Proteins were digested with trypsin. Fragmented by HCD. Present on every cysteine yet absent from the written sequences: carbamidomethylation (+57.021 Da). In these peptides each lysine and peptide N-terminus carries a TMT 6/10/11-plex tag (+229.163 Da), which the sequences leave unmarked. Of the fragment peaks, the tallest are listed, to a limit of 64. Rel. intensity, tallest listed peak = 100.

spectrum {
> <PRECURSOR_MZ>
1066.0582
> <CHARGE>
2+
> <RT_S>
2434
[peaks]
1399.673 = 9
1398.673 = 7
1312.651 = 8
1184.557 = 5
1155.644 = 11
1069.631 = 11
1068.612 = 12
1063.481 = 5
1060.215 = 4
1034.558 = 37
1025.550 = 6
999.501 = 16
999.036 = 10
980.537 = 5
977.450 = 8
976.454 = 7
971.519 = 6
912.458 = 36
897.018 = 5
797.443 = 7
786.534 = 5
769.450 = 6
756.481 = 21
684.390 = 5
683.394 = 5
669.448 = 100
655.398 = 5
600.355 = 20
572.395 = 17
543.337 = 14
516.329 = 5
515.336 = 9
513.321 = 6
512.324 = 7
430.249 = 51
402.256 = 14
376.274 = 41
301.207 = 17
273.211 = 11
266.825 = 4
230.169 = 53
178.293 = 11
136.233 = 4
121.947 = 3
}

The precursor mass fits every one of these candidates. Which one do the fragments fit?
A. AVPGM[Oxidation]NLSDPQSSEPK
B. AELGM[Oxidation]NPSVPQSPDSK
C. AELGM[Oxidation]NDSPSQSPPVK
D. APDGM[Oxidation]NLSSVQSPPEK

Candidate C. In terms of matched b and y ions, the counts are 2 for A, 5 for B, 12 for C and 2 for D.

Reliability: 99%
Peaks accounted for: 669.45 [y4] | 230.17 [whole tag] | 430.25 [b2] | 376.27 [y1] | 912.46 [b7-CH4SO] | 756.48 [y5] | 600.36 [b4] | 572.40 [y3] | 301.21 [b1] | 402.26 [a2] | 543.34 [b3] | 1068.61 [y8] | 273.21 [a1] | 1155.64 [y9] | 1399.67 [b12-CH4SO 13C] | 515.34 [a3] | 977.45 [b7 13C] | 976.45 [b7] | 1398.67 [b12-CH4SO] | 1063.48 [b8] | 683.39 [b5-CH4SO]